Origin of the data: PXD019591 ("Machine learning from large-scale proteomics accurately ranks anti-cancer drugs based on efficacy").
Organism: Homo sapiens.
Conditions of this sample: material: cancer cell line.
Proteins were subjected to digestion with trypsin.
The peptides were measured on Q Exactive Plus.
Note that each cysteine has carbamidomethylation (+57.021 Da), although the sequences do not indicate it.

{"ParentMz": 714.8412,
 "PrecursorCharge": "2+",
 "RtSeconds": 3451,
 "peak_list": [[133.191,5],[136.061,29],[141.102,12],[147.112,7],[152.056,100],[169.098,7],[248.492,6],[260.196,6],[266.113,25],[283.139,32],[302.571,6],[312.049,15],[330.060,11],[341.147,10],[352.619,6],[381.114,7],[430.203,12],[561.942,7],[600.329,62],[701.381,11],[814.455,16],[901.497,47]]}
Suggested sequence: S[Phospho]VNFSLTPNEIK
Confidence: 0.99
Elemental formula: C60H98N15O23P
Calculated monoisotopic mass: 1427.6698 Da
Error: -1.3 ppm
Intensity explained: 47%
Bond coverage: 7 of 11
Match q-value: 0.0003
Taxon: Homo sapiens
Residues the ladder does not order: S1-N3, P8-E10
Ions assigned:
mz,ion
147.112,y1
169.098,b2-H3PO4
260.196,y2
283.139,b3-H3PO4
381.114,b3
430.203,b4-H3PO4
600.329,y5
701.381,y6
814.455,y7
901.497,y8